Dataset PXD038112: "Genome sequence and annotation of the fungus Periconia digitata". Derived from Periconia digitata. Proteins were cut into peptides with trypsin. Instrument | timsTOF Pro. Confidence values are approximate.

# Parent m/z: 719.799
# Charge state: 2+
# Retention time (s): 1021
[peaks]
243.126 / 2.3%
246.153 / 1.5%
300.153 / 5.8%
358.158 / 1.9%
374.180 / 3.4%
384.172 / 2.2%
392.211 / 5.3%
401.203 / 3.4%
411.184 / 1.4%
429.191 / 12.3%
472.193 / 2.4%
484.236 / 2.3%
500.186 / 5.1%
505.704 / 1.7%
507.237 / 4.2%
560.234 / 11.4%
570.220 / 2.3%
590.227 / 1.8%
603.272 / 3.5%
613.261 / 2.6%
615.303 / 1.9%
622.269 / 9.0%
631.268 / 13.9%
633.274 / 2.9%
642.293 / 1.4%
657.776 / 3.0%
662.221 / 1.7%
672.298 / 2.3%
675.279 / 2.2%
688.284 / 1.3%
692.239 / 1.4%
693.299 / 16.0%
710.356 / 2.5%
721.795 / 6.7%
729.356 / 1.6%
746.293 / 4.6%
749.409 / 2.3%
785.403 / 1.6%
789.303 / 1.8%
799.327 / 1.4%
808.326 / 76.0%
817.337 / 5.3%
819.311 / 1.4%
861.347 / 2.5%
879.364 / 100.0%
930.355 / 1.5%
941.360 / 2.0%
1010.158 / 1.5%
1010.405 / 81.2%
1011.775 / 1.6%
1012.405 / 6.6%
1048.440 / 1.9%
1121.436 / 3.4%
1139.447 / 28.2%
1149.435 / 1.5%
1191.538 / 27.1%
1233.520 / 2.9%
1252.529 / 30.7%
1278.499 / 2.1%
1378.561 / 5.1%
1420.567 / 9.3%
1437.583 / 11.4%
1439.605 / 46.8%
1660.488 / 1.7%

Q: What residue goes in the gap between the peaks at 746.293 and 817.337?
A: The interval measures 71.044 and matches alanine (A), residue mass 71.037.

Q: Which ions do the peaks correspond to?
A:
* 392.211 = y4
* 507.237 = y5
* 622.269 = y6
* 693.299 = y7
* 808.326 = y8
* 879.364 = y9
* 1010.405 = y10
* 505.704 = y10 2+
* 1139.447 = y11
* 570.220 = y11 2+
* 1252.529 = y12
* 300.153 = b3
* 429.191 = b4
* 560.234 = b5
* 631.268 = b6
* 746.293 = b7
* 817.337 = b8
* 861.347 = y9-H2O
* 1121.436 = y11-H2O
* 675.279 = y13-H2O 2+
* 411.184 = b4-H2O
* 613.261 = b6-H2O
* 799.327 = b8-H2O
* 401.203 = a4
* 603.272 = a6
* 358.158 = internal DLE

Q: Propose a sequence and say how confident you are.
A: ADLEMADADDTSGK, probability 0.99

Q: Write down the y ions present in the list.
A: y4, y5, y6, y7, y8, y9, y10, y11 and y12.